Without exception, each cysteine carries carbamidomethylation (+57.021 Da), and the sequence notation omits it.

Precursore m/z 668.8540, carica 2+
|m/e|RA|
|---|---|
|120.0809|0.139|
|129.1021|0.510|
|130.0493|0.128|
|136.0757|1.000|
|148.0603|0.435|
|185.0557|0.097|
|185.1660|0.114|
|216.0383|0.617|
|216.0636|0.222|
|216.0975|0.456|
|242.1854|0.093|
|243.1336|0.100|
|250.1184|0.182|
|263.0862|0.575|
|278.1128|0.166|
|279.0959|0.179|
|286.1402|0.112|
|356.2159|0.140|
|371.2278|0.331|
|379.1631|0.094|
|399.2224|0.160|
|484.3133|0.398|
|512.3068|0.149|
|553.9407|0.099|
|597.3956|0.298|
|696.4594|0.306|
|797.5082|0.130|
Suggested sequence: IKEIIVTNYDE - 0.99
Monoisotopic mass: 1335.6922 Da
Cleavages seen: 8 of 10
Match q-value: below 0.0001
Protein: Site-specific DNA-methyltransferase (adenine-specific) (IGS65_005405, A0AAX1K0S4)
Residues: 275-285
Species: Streptococcus mutans
Fragment ions: [(148.0603, "y1"), (263.0862, "y2"), (242.1854, "b2"), (371.2278, "b3"), (484.3133, "b4"), (597.3956, "b5"), (696.4594, "b6"), (797.5082, "b7"), (130.0493, "y1-H2O"), (216.0975, "internal-TN"), (243.1336, "internal-EI"), (250.1184, "internal-NY-CO"), (278.1128, "internal-NY"), (279.0959, "internal-YD"), (356.2159, "internal-EII"), (379.1631, "internal-TNY"), (136.0757, "Y immonium")]

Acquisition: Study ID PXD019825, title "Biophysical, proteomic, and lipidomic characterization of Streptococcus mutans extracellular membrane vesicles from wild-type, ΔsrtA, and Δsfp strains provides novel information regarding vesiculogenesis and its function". The specimen is from Streptococcus mutans serotype C. Recorded for this sample: material: cytoplasmic membrane; medium: Terleckyj defined medium; genotype: sfp deletion. The protease here was trypsin. Note that the instrument was Q Exactive HF.